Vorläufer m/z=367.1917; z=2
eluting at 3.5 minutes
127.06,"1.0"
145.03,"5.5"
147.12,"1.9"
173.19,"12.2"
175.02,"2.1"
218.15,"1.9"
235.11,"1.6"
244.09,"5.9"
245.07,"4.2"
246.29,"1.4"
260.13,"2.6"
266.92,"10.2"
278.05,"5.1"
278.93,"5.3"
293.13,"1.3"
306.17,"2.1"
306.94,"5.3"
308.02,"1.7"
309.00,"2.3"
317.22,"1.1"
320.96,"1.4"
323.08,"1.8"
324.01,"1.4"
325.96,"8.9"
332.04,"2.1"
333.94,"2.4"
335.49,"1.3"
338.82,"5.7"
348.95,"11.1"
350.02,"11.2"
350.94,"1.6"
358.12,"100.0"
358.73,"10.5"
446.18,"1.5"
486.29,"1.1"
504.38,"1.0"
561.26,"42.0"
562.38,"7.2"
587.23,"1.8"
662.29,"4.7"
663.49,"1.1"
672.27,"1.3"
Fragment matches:
* 561.26 = y5
* 662.29 = y6 +T
* 173.19 = b2 +AT
* 145.03 = a2
* 260.13 = a3
* 358.12 = prec-H2O++
* 562.38 = y5 13C
* 663.49 = y6 13C
Peptide candidates:
* ATDEVAK (0.99)
Mods: none
Chemical formula: C30H52N8O13
Error: +4.7 ppm
Matched intensity: 59%
Protein match: DNA-directed RNA polymerase subunit beta' (rpoC, A0A1E7YXM4)
Position in protein: 676-682
Observed mass: 732.369 Da

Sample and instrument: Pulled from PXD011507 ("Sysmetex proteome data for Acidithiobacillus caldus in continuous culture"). The analysed material came from Acidithiobacillus caldus. Sample conditions: strain: DSM 8584; genome: GCF_000175575.2; setting: axenic continuous culture, 38 °C; medium: Mackintosh basal salt medium with 5 mM potassium tetrathionate, pH 2.0. Digestion protease: trypsin. Instrument used: LTQ Orbitrap Elite. Fragmentation used: CID. The fragment scans are low resolution (about ±0.5 m/z).